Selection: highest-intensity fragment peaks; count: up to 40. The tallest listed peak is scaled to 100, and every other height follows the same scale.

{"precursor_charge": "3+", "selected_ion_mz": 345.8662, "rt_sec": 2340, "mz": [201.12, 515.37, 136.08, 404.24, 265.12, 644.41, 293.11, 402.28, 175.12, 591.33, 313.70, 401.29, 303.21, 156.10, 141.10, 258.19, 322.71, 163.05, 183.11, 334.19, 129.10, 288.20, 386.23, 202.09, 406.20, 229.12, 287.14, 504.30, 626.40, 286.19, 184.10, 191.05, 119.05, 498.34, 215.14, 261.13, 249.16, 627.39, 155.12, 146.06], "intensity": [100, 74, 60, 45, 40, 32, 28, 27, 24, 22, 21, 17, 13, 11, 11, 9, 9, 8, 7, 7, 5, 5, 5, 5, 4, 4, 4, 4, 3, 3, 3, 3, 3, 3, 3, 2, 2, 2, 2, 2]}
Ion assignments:
201.12 → a2
515.37 → y4
136.08 → imm Y
404.24 → y6^2+
265.12 → int YE-CO
644.41 → y5
293.11 → int YE
402.28 → y3
175.12 → y1
313.70 → y5-H2O^2+
303.21 → y2
258.19 → y4^2+
322.71 → y5^2+
406.20 → int IYE
229.12 → b2
626.40 → y5-H2O
286.19 → y2-NH3
498.34 → y4-NH3
Assignment: DIYELVKR
Reliability: 0.99
Modifications: none
Calculated monoisotopic mass: 1034.5760 Da
From protein: Ras-related protein Rab-39B (RAB39B, Q96DA2)
Position in protein: 170-177
Protein's organism: Homo sapiens
Measured neutral mass: 1034.577 Da
Order taken from the database: D1-I2

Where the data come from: The sample analysed here came from Homo sapiens. The proteins underwent trypsin digestion. Fragmentation was carried out by HCD.